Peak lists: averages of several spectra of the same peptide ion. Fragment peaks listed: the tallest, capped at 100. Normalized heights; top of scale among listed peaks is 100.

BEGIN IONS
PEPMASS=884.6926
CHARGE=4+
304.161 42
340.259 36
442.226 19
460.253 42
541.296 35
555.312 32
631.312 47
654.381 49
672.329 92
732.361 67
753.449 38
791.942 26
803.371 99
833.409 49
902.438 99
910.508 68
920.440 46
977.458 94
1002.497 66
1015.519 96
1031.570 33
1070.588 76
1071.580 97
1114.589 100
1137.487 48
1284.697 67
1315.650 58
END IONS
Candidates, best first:
1) LIPITSQNRIPLLQN(deam)GTFDFEC(cam)GSTTNNVER (prob. 75%)
2) LIPITSQN(deam)RIPLLQNGTFDFEC(cam)GSTTNNVER (prob. 15%)
The fragments leave the site open.
Organism: Escherichia coli
Annotation (best match): 304.161 (y2), 631.312 (y5), 732.361 (y6), 753.449 (b7), 833.409 (y7), 902.438 (y8-H2O), 920.440 (y8), 977.458 (y9), 1137.487 (y10)

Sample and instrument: This sample is of Escherichia coli origin. The data were collected using HCD fragmentation.